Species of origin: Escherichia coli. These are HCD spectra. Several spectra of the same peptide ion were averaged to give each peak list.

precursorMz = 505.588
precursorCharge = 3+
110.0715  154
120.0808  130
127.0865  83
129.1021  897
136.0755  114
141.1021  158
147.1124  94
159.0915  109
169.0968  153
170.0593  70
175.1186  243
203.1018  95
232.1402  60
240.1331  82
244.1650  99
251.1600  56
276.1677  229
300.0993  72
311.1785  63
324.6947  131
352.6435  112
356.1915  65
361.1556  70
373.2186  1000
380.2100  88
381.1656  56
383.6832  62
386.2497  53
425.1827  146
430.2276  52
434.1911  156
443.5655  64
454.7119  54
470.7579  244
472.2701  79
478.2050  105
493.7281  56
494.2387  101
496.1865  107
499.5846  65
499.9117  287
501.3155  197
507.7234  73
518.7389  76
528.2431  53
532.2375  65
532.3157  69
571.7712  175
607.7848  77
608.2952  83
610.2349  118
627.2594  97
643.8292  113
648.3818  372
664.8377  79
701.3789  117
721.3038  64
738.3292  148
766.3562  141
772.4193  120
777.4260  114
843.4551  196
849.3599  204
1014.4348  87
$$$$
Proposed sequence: WH(+57.02)DNKEFKPTR
Posterior probability: 0.65
Alternative assignments: (+57.02)-WHDNKEFKPTR (confidence 0.30)
The peaks do not settle the modification site.
Protein match: Dipeptide-binding protein (dppA, P23847)
Protein positions: 101-111
Taxon: Escherichia coli
Matched peaks (top candidate):
mz,ion
110.0715,H immonium
120.0808,F immonium
159.0915,W immonium
175.1186,y1
251.1600,y4²⁺
276.1677,y2
324.6947,y5²⁺
356.1915,y3-NH3
361.1556,b5-NH3²⁺
373.2186,y3
380.2100,y6-H2O²⁺
381.1656,b2
425.1827,b6-H2O²⁺
434.1911,b6²⁺
443.5655,y10³⁺
499.5846,p-H2O³⁺
499.9117,p-NH3³⁺
501.3155,y4
507.7234,b7²⁺
571.7712,b8²⁺
610.2349,b4
648.3818,y5
664.8377,y10²⁺
721.3038,b5-NH3
738.3292,b5
777.4260,y6
849.3599,b6-H2O
1014.4348,b7